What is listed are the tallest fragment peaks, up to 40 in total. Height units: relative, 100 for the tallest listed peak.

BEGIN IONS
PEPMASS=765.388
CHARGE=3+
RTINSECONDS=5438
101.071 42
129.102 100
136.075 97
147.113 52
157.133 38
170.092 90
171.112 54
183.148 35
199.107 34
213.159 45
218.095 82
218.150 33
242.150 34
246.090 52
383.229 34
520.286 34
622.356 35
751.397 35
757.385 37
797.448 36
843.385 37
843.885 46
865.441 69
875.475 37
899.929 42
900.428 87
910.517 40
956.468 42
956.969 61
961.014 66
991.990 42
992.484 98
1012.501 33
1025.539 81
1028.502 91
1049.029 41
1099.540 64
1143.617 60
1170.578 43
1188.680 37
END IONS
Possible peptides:
1. TPIALLEEDGETEKTFPFTR: 0.90
Molecular formula: C103H160N24O35; Bond coverage: 7 of 19; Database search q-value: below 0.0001
Interpreted peaks:
520.286,y4
1025.539,y8
843.385,y14++
899.929,y15++
956.468,y16++
991.990,y17++
199.107,b2
383.229,b4
171.112,a2
843.885,y14++ isotope
900.428,y15++ isotope
956.969,y16++ isotope
992.484,y17++ isotope
Likely interfering peptide: LGIAAQSVGLSQAAYNEGLAYAK (3+, m/z 765.73): y1 147.113, y2 218.150, y6 622.356, y7 751.397, b9 797.448, y8 865.441, y9 1028.502, y10 1099.540, y11 1170.578

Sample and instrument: The enzyme used for digestion was trypsin. Precursors were fragmented using HCD; instrument: Orbitrap Exploris 480.